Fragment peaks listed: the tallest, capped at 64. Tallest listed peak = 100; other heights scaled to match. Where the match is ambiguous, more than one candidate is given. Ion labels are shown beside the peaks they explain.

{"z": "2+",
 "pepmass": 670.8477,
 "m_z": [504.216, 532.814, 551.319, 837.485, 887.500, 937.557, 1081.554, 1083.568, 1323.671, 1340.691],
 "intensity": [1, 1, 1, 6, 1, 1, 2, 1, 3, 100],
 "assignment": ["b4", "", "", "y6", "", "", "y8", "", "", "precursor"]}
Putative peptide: KMEDSTLK[+86.0368]FR, very low

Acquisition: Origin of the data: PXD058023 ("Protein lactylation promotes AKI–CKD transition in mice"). Sample organism: Mus musculus. Sample details: material: kidney. Protein cleavage by trypsin. Note that the instrument was timsTOF Pro. Fragment m/z values are singly charged equivalents where a charge could be assigned, and as recorded otherwise.